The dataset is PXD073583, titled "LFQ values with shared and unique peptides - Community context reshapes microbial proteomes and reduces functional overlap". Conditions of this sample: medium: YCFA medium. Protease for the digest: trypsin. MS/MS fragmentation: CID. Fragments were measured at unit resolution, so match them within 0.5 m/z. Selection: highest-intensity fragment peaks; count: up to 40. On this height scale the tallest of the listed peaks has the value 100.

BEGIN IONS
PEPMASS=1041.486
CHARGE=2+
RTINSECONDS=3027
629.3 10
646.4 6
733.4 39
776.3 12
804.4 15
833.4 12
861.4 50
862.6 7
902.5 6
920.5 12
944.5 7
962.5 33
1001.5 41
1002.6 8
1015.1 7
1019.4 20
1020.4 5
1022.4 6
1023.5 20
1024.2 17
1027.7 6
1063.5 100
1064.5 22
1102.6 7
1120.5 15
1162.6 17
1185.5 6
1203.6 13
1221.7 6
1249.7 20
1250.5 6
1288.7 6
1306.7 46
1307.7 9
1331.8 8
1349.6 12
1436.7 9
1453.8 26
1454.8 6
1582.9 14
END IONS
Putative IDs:
1. AAEEVEFGSVTTGASNDIER - 0.99
Explained intensity: 90%
Bonds covered: 11 of 19
Source protein: ATP-dependent zinc metalloprotease FtsH (ftsH, A0A1M5WLS3)
Taxon: Butyrivibrio fibrisolvens
Neutral mass: 2080.957 Da
Residues the ladder does not order: A1-V5, N16-R20
Fragment ions:
ion	m/z
b6	629.3
y5	646.4
y6	733.4
b7	776.3
y7	804.4
b8	833.4
y8	861.4
y8 M+1	862.6
b9-H2O	902.5
b9	920.5
y9-H2O	944.5
y9	962.5
b10-H2O	1001.5
b10-H2O M+1	1002.6
b10	1019.4
b10 M+1	1020.4
y10	1063.5
y10 M+1	1064.5
b11-H2O	1102.6
b11	1120.5
y11	1162.6
b12-H2O	1203.6
b12	1221.7
y12	1249.7
y12 M+1	1250.5
y13-H2O	1288.7
y13	1306.7
y13 M+1	1307.7
b14	1349.6
b15	1436.7
y14	1453.8
y14 M+1	1454.8
y15	1582.9